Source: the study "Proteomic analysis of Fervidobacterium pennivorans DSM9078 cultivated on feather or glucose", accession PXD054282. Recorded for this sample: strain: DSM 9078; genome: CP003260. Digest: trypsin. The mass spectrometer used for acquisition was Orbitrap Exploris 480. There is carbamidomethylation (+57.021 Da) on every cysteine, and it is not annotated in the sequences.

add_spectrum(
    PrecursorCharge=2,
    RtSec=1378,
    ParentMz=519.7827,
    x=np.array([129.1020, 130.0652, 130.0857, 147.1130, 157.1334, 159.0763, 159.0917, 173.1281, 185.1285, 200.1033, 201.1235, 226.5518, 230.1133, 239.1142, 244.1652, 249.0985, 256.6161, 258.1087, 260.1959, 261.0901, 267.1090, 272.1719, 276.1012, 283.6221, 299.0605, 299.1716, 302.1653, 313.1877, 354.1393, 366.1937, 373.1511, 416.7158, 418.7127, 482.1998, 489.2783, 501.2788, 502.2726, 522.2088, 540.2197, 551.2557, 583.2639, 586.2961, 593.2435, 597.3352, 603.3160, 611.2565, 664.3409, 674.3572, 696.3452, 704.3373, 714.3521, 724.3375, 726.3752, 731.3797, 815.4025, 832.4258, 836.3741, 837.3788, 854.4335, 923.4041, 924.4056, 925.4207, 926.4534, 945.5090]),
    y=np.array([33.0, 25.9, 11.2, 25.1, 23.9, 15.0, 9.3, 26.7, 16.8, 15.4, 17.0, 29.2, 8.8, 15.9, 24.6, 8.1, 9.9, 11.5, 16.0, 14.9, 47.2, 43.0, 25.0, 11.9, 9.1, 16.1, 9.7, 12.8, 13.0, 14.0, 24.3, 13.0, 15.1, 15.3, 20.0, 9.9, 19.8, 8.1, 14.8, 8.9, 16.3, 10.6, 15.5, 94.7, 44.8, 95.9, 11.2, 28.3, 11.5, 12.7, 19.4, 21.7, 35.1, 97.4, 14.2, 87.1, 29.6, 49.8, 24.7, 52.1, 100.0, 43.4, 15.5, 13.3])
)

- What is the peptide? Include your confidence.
  IAQEPVEPR
Confidence: probable, 95%
Other contenders: none close

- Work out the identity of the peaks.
  m/z 157.1334: a2
m/z 185.1285: b2
m/z 272.1719: y2
m/z 299.1716: y5++
m/z 313.1877: b3
m/z 418.7127: y7-H2O++
m/z 597.3352: y5
m/z 726.3752: y6
m/z 854.4335: y7

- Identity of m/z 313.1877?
  You are looking at b3 at m/z 313.1877, which corresponds to the first 3 residues (IAQ), charge 1+.

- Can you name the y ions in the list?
  y2, y5, y6 and y7.

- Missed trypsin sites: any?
  None were missed.

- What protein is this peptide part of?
  S-adenosylmethionine:tRNA ribosyltransferase-isomerase (queA, H9UEM4), residues 21 to 29.